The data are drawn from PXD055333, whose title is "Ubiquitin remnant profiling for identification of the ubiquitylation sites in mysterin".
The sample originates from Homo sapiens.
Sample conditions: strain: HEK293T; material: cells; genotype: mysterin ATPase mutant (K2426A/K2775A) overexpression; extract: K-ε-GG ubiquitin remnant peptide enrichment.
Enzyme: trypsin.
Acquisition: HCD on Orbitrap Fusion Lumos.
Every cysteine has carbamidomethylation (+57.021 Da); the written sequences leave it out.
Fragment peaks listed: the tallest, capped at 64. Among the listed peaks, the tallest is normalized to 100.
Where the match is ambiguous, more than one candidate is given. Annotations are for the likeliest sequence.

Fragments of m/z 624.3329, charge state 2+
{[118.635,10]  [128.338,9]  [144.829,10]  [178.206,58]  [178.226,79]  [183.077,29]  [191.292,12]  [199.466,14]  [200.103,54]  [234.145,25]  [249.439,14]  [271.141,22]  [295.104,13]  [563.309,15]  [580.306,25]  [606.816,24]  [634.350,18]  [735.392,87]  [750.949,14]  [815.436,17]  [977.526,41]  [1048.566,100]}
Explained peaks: 234.145 y2; 563.309 y5; 634.350 y6; 735.392 y7; 977.526 y8; 1048.566 y9; 200.103 b2; 271.141 b3; 580.306 y10-17(2+); 183.077 b2-17
Top candidate: AQAK[+114.0429]TASELSK
Probability: 99%
Next best: -
Precursor mass error: -0.4 ppm
Explained intensity: 61%
Bond coverage: 6 of 10
Source protein: Outer dense fiber protein 2 (ODF2, Q5BJF6)
Location: 330-340
Species: Homo sapiens